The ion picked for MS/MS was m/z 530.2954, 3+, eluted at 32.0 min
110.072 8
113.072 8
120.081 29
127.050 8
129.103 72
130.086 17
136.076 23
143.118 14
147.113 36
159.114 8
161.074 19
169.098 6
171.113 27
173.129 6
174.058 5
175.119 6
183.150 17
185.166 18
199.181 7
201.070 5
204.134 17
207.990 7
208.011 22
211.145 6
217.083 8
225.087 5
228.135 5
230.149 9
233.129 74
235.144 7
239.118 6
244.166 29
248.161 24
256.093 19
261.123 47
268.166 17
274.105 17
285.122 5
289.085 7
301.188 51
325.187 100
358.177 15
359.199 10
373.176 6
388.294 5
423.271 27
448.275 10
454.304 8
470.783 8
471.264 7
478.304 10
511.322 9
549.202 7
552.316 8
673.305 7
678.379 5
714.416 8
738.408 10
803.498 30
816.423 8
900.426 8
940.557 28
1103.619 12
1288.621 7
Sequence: IGSEVYHNLKSLTK
Reliability: very strong, 99%
Modifications: none; Chemical formula: C71H117N19O22; Explained intensity: 35%; Backbone bonds with an ion: 9 of 13; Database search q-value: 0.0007; Order not fixed by the main ion series: S3-V5, L9-K10, S11-L12
Peak identities:
y1	147.113
y2	248.161
y4	448.275
y7	803.498
y8	940.557
y8++	470.783
y9	1103.619
y9++	552.316
y13++	738.408
b2	171.113
b8	900.426
y1-H2O	129.103
y1-NH3	130.086
a2	143.118
a3	230.149
internal-GSE-H2O	256.093
internal-GSE	274.105
immonium H	110.072
immonium Y	136.076

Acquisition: Species: Saccharomyces cerevisiae. The sample: strain: S288C (BY4741); material: cells; extract: anti-MYC immunoprecipitate. The protein sample was treated with trypsin for digestion. The data come from Q Exactive HF.